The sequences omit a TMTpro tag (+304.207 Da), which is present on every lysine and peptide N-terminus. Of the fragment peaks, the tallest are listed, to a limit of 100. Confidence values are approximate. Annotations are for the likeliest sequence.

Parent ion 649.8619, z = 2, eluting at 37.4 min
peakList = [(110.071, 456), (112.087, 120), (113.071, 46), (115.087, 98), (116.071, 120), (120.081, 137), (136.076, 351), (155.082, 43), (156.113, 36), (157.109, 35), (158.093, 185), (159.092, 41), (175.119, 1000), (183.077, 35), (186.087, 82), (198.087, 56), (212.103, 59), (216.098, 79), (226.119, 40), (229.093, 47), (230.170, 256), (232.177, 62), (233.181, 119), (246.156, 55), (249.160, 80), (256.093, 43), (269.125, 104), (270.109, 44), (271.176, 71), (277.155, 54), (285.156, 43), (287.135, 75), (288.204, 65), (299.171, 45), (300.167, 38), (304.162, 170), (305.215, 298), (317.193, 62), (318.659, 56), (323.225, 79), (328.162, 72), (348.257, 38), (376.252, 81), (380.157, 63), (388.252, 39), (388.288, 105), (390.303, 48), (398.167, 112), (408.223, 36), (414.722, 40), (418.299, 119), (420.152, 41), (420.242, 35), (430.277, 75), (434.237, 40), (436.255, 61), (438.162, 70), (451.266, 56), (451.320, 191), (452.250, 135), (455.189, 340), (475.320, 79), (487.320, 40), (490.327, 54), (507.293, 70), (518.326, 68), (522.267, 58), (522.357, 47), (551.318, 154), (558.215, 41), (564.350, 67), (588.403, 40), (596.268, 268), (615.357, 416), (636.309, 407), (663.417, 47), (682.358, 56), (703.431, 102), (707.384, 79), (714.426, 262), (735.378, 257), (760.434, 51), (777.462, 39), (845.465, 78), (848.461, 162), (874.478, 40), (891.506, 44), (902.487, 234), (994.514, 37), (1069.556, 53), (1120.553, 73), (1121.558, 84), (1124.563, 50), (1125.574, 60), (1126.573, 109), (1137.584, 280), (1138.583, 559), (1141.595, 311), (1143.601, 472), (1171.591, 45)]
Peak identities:
- 175.119: y(1)
- 288.204: y(2)
- 451.266: y(3)
- 564.350: y(4)
- 663.417: y(5)
- 777.462: y(6)
- 891.506: y(7)
- 408.223: b(1)
- 522.267: b(2)
- 636.309: b(3)
- 735.378: b(4)
- 848.461: b(5)
- 157.109: y(1)-H2O
- 158.093: y(1)-NH3
- 271.176: y(2)-NH3
- 434.237: y(3)-NH3
- 760.434: y(6)-NH3
- 874.478: y(7)-NH3
- 707.384: a(4)
- 328.162: internal NNV
- 112.087: immonium R-NH3
- 136.076: immonium Y
- 305.215: tag ion
Leading candidate: CNNVLYIR, 99%
Modified residues: only the fixed ones | Monoisotopic mass: 1297.7137 Da | Precursor mass error: -3.5 ppm | Intensity explained: 30% | Measured neutral mass: 1297.709 Da

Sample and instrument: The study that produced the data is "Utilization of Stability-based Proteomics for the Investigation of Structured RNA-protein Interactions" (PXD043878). The sample derives from Homo sapiens. Sample conditions: strain: LNCaP; material: nuclear lysate. Proteins were subjected to digestion with trypsin. For these measurements the instrument was Orbitrap Exploris 480 and fragmentation was done by HCD.